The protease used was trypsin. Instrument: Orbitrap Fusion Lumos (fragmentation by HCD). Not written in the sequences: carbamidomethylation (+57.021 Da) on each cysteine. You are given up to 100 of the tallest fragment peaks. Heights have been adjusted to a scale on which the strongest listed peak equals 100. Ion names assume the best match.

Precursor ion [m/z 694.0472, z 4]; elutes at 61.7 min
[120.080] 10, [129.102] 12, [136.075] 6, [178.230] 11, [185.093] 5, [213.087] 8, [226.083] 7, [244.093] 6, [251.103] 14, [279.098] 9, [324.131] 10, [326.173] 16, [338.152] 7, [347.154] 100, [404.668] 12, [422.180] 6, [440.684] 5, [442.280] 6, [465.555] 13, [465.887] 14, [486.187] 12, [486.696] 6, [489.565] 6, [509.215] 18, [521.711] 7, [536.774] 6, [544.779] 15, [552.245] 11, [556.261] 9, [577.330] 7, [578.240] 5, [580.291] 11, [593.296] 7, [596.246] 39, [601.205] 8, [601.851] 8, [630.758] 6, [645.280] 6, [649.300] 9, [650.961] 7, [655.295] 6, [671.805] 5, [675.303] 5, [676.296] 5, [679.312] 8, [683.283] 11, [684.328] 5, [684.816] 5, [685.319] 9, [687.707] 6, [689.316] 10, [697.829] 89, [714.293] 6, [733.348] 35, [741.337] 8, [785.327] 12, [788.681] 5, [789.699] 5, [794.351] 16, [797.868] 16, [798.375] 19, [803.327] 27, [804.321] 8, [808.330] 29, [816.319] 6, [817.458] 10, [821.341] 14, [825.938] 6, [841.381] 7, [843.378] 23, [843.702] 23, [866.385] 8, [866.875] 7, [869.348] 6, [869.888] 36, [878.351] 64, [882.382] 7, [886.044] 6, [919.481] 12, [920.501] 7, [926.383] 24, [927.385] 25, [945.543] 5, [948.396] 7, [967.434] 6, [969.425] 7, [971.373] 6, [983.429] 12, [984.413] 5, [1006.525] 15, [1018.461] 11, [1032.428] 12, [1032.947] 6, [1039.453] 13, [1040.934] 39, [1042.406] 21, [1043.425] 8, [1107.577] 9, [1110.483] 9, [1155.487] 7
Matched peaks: y3 422.18 | y4 509.22 | y5 596.25 | y6^2+ 347.15 | y7 808.33 | y7^2+ 404.67 | y9 1018.46 | y15^2+ 866.39 | b3 324.13 | b5 552.25 | b6 683.28 | b8 971.37 | b8^2+ 486.19 | b9 1042.41 | b9^2+ 521.71 | b10 1155.49 | b10^2+ 578.24 | b15^2+ 878.35 | b17^2+ 983.43 | b18^2+ 1040.93 | y6-H2O^2+ 338.15 | b15-H2O^2+ 869.35 | b18-NH3^2+ 1032.43 | internal DPL 326.17
Potential peptides:
  GEHLDMCQALSCHTDPLDPSSCSR - confident, 99%
Precursor mass error: +8.5 ppm
Share of listed intensity explained: 36%
Cleavages seen: 12 of 23
Precursor neutral mass: 2772.160 Da
Residues whose order the peaks leave open: G1-H3, L4-D5, C7-Q8, S11-D15, P16-L17, C22-R24